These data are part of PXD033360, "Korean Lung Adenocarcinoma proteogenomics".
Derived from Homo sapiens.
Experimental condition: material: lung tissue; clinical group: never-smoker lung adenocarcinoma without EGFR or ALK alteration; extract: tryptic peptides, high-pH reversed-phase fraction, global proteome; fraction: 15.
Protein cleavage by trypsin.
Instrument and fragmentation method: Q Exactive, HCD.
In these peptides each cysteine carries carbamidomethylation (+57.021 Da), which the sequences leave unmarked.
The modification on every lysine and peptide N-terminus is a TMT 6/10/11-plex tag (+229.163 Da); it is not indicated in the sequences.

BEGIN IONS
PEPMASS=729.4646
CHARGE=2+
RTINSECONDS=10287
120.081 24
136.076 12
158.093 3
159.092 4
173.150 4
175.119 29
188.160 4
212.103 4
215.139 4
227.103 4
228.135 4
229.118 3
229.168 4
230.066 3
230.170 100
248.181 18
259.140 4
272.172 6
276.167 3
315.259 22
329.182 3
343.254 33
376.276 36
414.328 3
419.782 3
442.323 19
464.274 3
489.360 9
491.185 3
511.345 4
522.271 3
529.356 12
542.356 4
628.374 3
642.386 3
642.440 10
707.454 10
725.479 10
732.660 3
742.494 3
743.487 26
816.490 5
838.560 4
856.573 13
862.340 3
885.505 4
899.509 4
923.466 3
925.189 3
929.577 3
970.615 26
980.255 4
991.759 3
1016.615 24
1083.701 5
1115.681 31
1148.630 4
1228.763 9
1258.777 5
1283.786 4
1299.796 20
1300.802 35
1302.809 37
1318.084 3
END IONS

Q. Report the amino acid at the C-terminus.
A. Arginine, i.e. R.

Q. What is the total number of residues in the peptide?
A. 11 residues in total.

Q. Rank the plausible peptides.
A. LVSLTLNLVTR
Match confidence: almost certain

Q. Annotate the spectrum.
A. 175.12 [y1], 276.17 [y2], 816.49 [y7], 929.58 [y8], 1016.62 [y9], 1115.68 [y10], 343.25 [b1], 442.32 [b2], 529.36 [b3], 642.44 [b4], 743.49 [b5], 856.57 [b6], 970.62 [b7], 1083.70 [b8], 158.09 [y1-NH3], 259.14 [y2-NH3], 511.35 [b3-H2O], 725.48 [b5-H2O], 838.56 [b6-H2O], 315.26 [a1], 414.33 [a2], 215.14 [int. LT], 228.14 [int. LN], 329.18 [int. TLN], 230.17 [tag ion]

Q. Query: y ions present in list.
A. y1, y2, y7, y8, y9 and y10.